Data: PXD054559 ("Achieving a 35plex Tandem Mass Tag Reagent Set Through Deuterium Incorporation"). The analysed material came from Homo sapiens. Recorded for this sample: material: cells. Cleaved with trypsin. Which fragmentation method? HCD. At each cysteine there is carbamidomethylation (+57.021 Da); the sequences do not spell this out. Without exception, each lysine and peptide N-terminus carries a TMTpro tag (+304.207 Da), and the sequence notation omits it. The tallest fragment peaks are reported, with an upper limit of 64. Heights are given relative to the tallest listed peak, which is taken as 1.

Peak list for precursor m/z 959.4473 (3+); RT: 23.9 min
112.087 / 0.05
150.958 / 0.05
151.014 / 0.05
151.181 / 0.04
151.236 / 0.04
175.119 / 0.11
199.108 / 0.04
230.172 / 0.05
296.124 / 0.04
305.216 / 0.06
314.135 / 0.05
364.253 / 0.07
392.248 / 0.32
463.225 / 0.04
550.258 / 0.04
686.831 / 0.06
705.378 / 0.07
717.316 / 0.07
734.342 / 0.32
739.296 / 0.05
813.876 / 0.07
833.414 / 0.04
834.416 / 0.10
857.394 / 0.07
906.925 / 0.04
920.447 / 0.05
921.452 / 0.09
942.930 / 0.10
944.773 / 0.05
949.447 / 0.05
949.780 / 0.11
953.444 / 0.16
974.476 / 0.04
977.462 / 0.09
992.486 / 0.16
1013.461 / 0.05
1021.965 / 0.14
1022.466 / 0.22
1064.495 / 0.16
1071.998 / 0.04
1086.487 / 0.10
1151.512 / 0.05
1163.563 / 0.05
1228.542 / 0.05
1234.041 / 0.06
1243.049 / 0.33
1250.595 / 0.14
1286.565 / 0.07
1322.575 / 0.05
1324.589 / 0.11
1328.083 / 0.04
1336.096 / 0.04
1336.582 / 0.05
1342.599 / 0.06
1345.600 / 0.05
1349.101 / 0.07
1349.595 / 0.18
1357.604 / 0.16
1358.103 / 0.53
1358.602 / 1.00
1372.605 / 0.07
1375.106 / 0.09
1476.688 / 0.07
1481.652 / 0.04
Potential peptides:
* SPSEESAPTTSPESVSGSVPSSGSSGR, carrying a sodium ion in place of a proton (+21.982 Da) at an undetermined site (prob. 90%)
Protein's organism: Homo sapiens; Observed mass: 2875.320 Da
Annotation: 112.087 [immonium R-NH3]; 175.119 [y1]; 199.108 [internal PT]; 296.124 [internal PSE-H2O]; 305.216 [cleaved tag]; 314.135 [internal PSE]; 364.253 [a1]; 392.248 [b1]; 463.225 [y5]; 550.258 [y6]; 705.378 [b4]; 717.316 [y8-NH3]; 734.342 [y8]; 833.414 [y9]; 834.416 [b5]; 920.447 [y10]; 921.452 [b6]; 942.930 [y20++]; 953.444 [prec-H2O+++]; 974.476 [b7-H2O]; 977.462 [y11]; 992.486 [b7]; 1013.461 [y22-NH3++]; 1021.965 [y22++]; 1022.466 [y22++ isotope]; 1064.495 [y12]; 1086.487 [y23++]; 1163.563 [y13]; 1234.041 [y26-H2O++]; 1243.049 [y26++]; 1250.595 [y14]; 1481.652 [y16-NH3]